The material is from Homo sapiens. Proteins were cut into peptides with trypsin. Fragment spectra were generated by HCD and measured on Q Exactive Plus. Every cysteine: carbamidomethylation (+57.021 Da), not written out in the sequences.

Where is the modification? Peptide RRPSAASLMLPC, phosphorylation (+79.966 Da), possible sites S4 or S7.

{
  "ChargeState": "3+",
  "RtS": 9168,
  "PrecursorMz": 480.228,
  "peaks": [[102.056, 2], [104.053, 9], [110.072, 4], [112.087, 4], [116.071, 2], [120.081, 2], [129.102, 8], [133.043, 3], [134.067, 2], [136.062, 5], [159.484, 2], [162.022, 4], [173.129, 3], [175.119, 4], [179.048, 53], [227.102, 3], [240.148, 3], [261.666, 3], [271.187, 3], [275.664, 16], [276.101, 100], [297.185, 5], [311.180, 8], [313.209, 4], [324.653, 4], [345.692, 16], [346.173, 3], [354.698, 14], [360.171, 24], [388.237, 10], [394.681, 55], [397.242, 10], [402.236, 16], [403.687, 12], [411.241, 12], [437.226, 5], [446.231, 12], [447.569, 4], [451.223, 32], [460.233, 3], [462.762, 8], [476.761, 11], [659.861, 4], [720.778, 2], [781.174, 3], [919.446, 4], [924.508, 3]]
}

With the modification at S4, the peptide reads RRPS(ph)AASLMLPC. Judged by b5(2+) at 324.653 and b6(2+) at 360.171, the fit is to S4 and not to S7.

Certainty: near certain
Ions assigned: y2 (276.101), b7-H2O(2+) (394.681), y1 (179.048), b8-H2O(2+) (451.223), b6(2+) (360.171), b5-H3PO4(2+) (275.664), b7-H3PO4(2+) (354.698), b8-H3PO4(2+) (411.241), b7(2+) (403.687), b9-H3PO4(2+) (476.761), imm M (104.053), b6-H3PO4(2+) (311.180), b5(2+) (324.653), parent-H3PO4(3+) (447.569), b2 (313.209), b8 (919.446), imm R-NH3 (112.087), b8(2+) (460.233), imm C(cam) (133.043), b4-H3PO4(2+) (240.148)